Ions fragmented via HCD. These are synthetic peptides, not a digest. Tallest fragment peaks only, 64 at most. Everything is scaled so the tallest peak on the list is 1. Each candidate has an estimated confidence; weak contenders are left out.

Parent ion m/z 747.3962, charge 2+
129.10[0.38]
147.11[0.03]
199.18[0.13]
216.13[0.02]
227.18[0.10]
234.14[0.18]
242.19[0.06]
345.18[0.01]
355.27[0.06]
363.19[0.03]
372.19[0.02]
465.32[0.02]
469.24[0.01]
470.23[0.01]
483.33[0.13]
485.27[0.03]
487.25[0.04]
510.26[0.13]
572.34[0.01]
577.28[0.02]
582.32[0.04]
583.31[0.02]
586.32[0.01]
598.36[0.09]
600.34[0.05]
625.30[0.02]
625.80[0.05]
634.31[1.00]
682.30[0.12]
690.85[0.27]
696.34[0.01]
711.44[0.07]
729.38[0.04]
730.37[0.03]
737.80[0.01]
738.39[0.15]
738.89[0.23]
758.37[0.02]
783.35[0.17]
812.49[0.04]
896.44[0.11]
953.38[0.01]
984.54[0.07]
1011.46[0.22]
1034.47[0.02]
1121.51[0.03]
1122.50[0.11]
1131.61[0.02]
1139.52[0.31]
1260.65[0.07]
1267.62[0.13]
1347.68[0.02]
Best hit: ILKQDLTGDFESK - 0.99
Calculated monoisotopic mass: 1492.7773 Da; Mass error: +0.4 ppm; Precursor neutral mass: 1492.778 Da
Peaks accounted for:
* 634.31 = y11(2+)
* 129.10 = y1-H2O
* 1139.52 = y10
* 690.85 = y12(2+)
* 738.89 = precursor-NH3(2+)
* 1011.46 = y9
* 234.14 = y2
* 783.35 = y7
* 738.39 = precursor-H2O(2+)
* 510.26 = y4
* 483.33 = b4
* 1267.62 = y11
* 199.18 = a2
* 682.30 = y6
* 896.44 = y8
* 1122.50 = y10-NH3
* 227.18 = b2
* 598.36 = b5
* 711.44 = b6
* 984.54 = b9
* 1260.65 = b11
* 355.27 = b3
* 242.19 = int. LK
* 625.80 = y11-NH3(2+)
* 812.49 = b7
* 1121.51 = y10-H2O
* 147.11 = y1
* 363.19 = y3
* 485.27 = int. LKQD
* 465.32 = b4-H2O
* 1347.68 = b12
* 1131.61 = b10
* 372.19 = int. KQD
* 216.13 = y2-H2O
* 345.18 = y3-H2O